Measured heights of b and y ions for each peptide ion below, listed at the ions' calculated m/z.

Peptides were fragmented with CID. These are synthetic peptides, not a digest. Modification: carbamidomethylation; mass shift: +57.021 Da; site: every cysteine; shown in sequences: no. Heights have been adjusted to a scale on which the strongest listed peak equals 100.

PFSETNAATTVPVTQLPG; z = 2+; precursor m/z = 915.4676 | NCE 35
515.282	2	y_5
614.351	1	y_6
676.294	2	b_6
711.404	100	y_7
747.331	4	b_7
810.472	16	y_8
818.368	13	b_8
1012.567	13	y_10
1020.463	9	b_10
1083.604	9	y_11
1119.532	72	b_11
1154.642	1	y_12
1268.684	1	y_13
1315.653	3	b_13
1544.759	2	b_15
1657.843	12	b_16

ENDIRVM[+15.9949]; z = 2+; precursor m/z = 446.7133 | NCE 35
166.053	21	y_1
244.093	2	b_2
265.122	43	y_2
325.171	2	y_5²⁺
359.120	3	b_3
364.190	2	b_6²⁺
382.192	2	y_6²⁺
421.223	100	y_3
534.307	8	y_4
628.305	2	b_5
649.334	10	y_5
727.373	3	b_6

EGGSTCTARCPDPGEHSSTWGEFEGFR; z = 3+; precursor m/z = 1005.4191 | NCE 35
379.209	1	y_3
508.251	1	y_4
655.320	2	y_5
720.321	4	y_12²⁺
784.362	1	y_6
813.353	1	y_14²⁺
841.384	5	y_7
856.841	2	b_16²⁺
861.879	100	y_15²⁺
900.357	2	b_17²⁺
943.873	2	b_18²⁺
967.919	2	y_17²⁺
1027.463	3	y_8
1080.420	1	b_10
1087.437	1	b_20²⁺
1128.511	8	y_9
1180.469	2	b_22²⁺
1215.543	4	y_10
1292.499	39	b_12
1302.575	5	y_11
1318.524	2	b_24²⁺
1439.634	1	y_12

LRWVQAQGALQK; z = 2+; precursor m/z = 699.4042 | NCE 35
270.192	9	b_2
275.171	11	y_2
322.690	2	y_6²⁺
358.208	6	y_7²⁺
388.255	17	y_3
422.238	2	y_8²⁺
441.751	4	b_7²⁺
456.272	11	b_3
459.293	9	y_4
470.262	11	b_8²⁺
471.772	11	y_9²⁺
505.780	13	b_9²⁺
516.314	38	y_5
555.340	23	b_4
562.322	13	b_10²⁺
564.812	6	y_10²⁺
626.352	17	b_11²⁺
642.862	34	y_11²⁺
644.373	15	y_6
683.399	47	b_5
715.410	28	y_7
754.436	23	b_6
843.468	17	y_8
882.494	51	b_7
939.516	13	b_8
942.537	4	y_9
1010.553	70	b_9
1123.637	100	b_10
1128.616	32	y_10
1251.696	53	b_11

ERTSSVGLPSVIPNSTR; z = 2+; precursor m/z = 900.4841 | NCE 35
286.151	2	b_2
437.243	2	y_8²⁺
557.299	16	b_11²⁺
570.822	8	y_11²⁺
574.294	27	y_5
660.331	4	b_6
687.378	10	y_6
717.353	12	b_7
719.388	4	b_14²⁺
786.447	6	y_7
813.428	6	b_16²⁺
830.437	18	b_8
835.963	100	y_16²⁺
873.479	8	y_8
970.532	53	y_9
1014.521	4	b_10
1083.616	6	y_10
1113.590	10	b_11
1140.637	22	y_11
1226.674	39	b_12
1239.706	8	y_12
1326.738	6	y_13
1413.770	8	y_14
1514.817	10	y_15
1625.849	6	b_16

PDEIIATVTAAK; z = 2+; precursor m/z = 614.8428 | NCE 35
213.087	10	b_2
218.150	1	y_2
289.187	3	y_3
342.130	31	b_3
390.235	9	y_4
455.214	47	b_4
489.303	9	y_5
568.298	24	b_5
590.351	25	y_6
639.335	12	b_6
661.388	77	y_7
740.383	3	b_7
774.472	100	y_8
839.451	2	b_8
887.556	25	y_9
940.499	2	b_9
1016.599	24	y_10
1082.573	2	b_11
1131.626	9	y_11

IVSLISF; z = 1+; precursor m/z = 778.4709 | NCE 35
300.192	5	b_3
413.276	32	b_4
479.286	3	y_4
526.360	48	b_5
613.392	100	b_6
665.387	14	y_6